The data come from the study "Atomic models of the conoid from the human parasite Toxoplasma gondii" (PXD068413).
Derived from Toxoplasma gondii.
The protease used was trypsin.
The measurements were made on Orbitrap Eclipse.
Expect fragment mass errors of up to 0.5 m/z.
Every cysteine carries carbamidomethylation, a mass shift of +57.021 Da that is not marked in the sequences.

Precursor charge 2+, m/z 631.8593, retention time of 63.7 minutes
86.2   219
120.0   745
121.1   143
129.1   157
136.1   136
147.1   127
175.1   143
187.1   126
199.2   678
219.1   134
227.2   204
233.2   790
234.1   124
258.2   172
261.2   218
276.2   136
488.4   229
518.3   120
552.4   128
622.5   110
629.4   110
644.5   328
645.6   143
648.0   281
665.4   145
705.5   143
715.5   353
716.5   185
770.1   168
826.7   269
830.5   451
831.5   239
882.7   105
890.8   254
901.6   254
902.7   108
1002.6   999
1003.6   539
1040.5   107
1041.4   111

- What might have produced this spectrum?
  {"FITADAGVLVTR": "99%"}

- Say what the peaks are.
  86.2 Imm-L/I | 175.1 y1 | 233.2 a2 | 258.2 y2-H2O | 261.2 b2 | 276.2 y2 | 488.4 y4 | 644.5 y6 | 645.6 y6 M+1 | 715.5 y7 | 716.5 y7 M+1 | 830.5 y8 | 831.5 y8 M+1 | 901.6 y9 | 902.7 y9 M+1 | 1002.6 y10 | 1003.6 y10 M+1

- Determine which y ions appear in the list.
  y1, y2, y4, y6, y7, y8, y9 and y10.

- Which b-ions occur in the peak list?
  b2.

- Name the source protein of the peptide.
  Diaminopimelate decarboxylase (TGME49_278740, S8EW98), residues 434 to 445.